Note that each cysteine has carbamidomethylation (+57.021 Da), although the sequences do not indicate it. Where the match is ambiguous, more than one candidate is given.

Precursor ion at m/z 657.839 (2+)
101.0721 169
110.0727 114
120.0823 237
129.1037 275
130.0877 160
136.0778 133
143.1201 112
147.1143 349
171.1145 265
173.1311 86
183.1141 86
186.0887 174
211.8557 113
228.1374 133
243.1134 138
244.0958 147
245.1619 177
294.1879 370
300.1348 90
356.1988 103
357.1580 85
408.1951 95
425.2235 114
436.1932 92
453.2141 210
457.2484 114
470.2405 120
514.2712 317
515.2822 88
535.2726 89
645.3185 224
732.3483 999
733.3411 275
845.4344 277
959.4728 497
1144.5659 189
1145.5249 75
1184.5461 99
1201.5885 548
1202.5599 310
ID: IGGQNISMGYFK, 99%
PTMs: none
Molecular formula: C59H91N15O17S
Monoisotopic mass: 1313.6438 Da
Source protein: Long-chain-fatty-acid--CoA ligase 4 (ACSL4, O60488)
Location: 521-532
Observed mass: 1313.663 Da
Annotated peaks:
101.0721 169 Imm-Q
110.0727 114 none
120.0823 237 Imm-F
129.1037 275 y_1-18
130.0877 160 y_1-17
136.0778 133 Imm-Y
143.1201 112 a_2
147.1143 349 y_1
171.1145 265 b_2
173.1311 86 none
183.1141 86 none
186.0887 174 int(GQ)
211.8557 113 none
228.1374 133 b_3
243.1134 138 int(QN)
244.0958 147 none
245.1619 177 none
294.1879 370 y_2
300.1348 90 int(GQN)
356.1988 103 b_4
357.1580 85 int(GGQN)
408.1951 95 none
425.2235 114 none
436.1932 92 none
453.2141 210 b_5-17
457.2484 114 y_3
470.2405 120 b_5
514.2712 317 y_4
515.2822 88 none
535.2726 89 y_9-18^2+
645.3185 224 y_5
732.3483 999 y_6
733.3411 275 none
845.4344 277 y_7
959.4728 497 y_8
1144.5659 189 y_10
1145.5249 75 none
1184.5461 99 y_11-17
1201.5885 548 y_11
1202.5599 310 none

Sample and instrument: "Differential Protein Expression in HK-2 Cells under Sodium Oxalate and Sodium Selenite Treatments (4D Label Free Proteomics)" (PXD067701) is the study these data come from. Species: Homo sapiens. Sample details: strain: HK-2; material: cells. Proteins were subjected to digestion with trypsin. MS instrument: Q Exactive | fragmentation: HCD.